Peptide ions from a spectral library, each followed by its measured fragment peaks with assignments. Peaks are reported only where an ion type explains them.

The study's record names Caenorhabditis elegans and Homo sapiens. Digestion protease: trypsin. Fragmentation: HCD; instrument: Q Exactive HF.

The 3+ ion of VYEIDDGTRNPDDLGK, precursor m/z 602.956
129.1024 / 38 y1-H2O
130.0867 / 21 y1-NH3
136.0759 / 100 imm Y
145.0605 / 6 int(DG-CO)
147.1129 / 36 y1
173.0560 / 10 int(DG)
186.1236 / 7 y2-H2O
187.1086 / 13 y2-NH3
201.1235 / 12 int(ID-CO)
204.1345 / 33 y2
212.1030 / 6 int(NP)
229.1182 / 6 int(ID)
235.1441 / 52 a2
263.1394 / 15 b2
265.1177 / 17 int(YE-CO)
293.1134 / 16 int(YE)
317.2184 / 20 y3
432.2441 / 7 y4
536.7747 / 14 y10²⁺
594.2847 / 13 y11²⁺
651.7990 / 11 y12²⁺
708.3426 / 16 y13²⁺
763.8518 / 7 y14-H2O²⁺
772.8651 / 23 y14²⁺
854.3917 / 10 y15²⁺
ID confidence: 99%

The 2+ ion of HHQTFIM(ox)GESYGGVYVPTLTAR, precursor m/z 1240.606
175.1190 / 17 y1
215.1383 / 11 int(TL)
246.1555 / 15 y2
247.1296 / 14 a2
266.1238 / 11 int(HQ)
275.1252 / 100 b2
347.2042 / 8 y3
385.1744 / 41 b3-H2O
403.1825 / 8 b3
504.2300 / 8 b4
623.3025 / 10 a5
633.2888 / 6 b5-H2O
651.3016 / 17 b5
658.3963 / 43 y6
757.4564 / 9 y7
764.3824 / 17 b6
911.4241 / 10 b7
920.5115 / 18 y8
1133.6255 / 19 y11
1140.0718 / 21 y21-CH4SO²⁺
1163.5688 / 12 y21-NH3²⁺
1172.0625 / 17 y21²⁺
1208.6062 / 69 parent-CH4SO²⁺
1232.0995 / 8 parent-NH3²⁺
1383.7180 / 19 y13
1569.7892 / 32 y15
1716.7990 / 11 y16
1765.8989 / 18 y17-CH4SO
1912.9663 / 15 y18-CH4SO
ID confidence: 99%

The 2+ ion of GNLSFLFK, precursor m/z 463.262
84.0815 / 18 imm K-NH3
86.0971 / 100 imm L/I
120.0811 / 39 imm F
129.1025 / 31 y1-H2O
130.0865 / 18 y1-NH3
144.0773 / 4 a2
147.1129 / 39 y1
155.0453 / 18 b2-NH3
172.0719 / 38 b2
207.1135 / 7 int(SF-CO)
233.1647 / 9 int(FL-CO)
235.1078 / 17 int(SF)
261.1596 / 12 int(FL)
276.1703 / 6 y2-H2O
294.1814 / 36 y2
330.1804 / 6 int(LSF-H2O)
348.1927 / 13 int(LSF)
355.1612 / 5 b4-NH3
407.2652 / 8 y3
554.3341 / 12 y4
641.3687 / 16 y5
754.4450 / 6 y6
ID confidence: 99%